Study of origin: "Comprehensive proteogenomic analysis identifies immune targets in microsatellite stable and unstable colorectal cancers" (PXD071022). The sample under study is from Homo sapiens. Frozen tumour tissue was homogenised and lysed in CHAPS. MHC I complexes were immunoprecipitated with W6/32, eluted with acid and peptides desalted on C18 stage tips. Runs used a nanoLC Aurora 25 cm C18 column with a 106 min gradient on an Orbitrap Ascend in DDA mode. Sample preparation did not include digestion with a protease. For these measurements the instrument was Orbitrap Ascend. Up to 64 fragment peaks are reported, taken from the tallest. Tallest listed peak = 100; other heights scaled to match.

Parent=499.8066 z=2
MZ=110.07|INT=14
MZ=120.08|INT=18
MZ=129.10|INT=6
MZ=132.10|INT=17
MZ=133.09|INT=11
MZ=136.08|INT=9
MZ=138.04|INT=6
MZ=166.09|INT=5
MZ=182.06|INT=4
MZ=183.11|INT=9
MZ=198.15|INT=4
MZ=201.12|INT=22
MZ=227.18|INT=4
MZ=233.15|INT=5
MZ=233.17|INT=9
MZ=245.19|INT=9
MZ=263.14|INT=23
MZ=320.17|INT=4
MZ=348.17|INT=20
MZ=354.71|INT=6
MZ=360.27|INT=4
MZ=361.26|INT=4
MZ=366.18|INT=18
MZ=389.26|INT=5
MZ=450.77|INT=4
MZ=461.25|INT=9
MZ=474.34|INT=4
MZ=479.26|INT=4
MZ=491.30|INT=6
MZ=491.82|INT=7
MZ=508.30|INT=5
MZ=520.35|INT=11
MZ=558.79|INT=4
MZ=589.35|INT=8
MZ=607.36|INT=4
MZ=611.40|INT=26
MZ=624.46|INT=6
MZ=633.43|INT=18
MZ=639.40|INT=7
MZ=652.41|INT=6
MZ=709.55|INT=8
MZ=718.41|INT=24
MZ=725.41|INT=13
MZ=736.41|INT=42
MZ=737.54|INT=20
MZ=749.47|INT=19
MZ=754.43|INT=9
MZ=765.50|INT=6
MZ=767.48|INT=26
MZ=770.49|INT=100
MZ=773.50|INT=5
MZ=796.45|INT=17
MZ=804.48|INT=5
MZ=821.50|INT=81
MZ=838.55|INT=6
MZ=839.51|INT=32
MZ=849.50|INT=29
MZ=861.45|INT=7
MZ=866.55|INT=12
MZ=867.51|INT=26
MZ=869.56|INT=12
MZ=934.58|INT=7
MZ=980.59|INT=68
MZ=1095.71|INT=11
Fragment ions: [(132.10, "y1"), (245.19, "y2"), (520.35, "y4"), (633.43, "y5"), (770.49, "y6"), (869.56, "y7"), (366.18, "b3"), (479.26, "b4"), (607.36, "b5"), (754.43, "b6"), (867.51, "b7"), (227.18, "y2-H2O"), (348.17, "b3-H2O"), (461.25, "b4-H2O"), (589.35, "b5-H2O"), (736.41, "b6-H2O"), (849.50, "b7-H2O"), (201.12, "a2"), (839.51, "a7"), (389.26, "int LKF"), (110.07, "immonium H"), (120.08, "immonium F")]
Suggested sequence: EVHLKFLL
Confidence in the match: near certain
PTMs: none
Molecular formula: C49H79N11O11
Explained intensity: 45%
Backbone bonds with an ion: 7 of 7
Protein match: WD repeat-containing protein 11 (WDR11, Q9BZH6)
Residues: 449-456
Taxon: Homo sapiens
Stretches of unproven order: none